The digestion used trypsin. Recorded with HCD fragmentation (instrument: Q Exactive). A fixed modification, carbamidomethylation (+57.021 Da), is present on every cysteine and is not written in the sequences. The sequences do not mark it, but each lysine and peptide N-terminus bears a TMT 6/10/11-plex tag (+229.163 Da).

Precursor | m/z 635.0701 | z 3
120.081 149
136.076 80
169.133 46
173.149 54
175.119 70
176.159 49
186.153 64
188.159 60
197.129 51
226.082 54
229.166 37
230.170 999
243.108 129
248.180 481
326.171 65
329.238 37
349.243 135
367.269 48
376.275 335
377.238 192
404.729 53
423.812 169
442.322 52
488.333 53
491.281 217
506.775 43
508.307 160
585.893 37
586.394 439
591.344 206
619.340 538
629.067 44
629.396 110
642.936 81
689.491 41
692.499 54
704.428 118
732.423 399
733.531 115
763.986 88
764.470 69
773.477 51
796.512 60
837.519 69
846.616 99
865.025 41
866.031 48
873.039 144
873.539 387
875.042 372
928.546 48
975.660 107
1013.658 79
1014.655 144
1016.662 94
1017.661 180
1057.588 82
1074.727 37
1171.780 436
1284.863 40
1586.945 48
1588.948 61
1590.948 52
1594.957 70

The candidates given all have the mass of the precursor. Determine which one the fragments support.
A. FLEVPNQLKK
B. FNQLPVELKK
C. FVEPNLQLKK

Selected: B, FNQLPVELKK.

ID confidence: high
Ions assigned:
  230.170 whole tag
  619.340 b3
  586.394 y6++
  1171.780 y6
  732.423 b4
  376.275 y1
  491.281 b2
  591.344 a3
  377.238 b1
  423.812 y3++
  120.081 imm. F
  349.243 a1
  243.108 int. NQ
  704.428 a4
  733.531 y2
  629.396 prec-NH3+++
  975.660 y4
  846.616 y3
  763.986 y9++
  1057.588 b7
  642.936 y7++
  764.470 b9++
  326.171 int. PVE
  796.512 int. PVELK
  488.333 y4++
  197.129 int. PV
  928.546 b6
  367.269 y2++
  169.133 int. PV-CO
  629.067 prec-H2O+++
  1284.863 y7
  1074.727 y5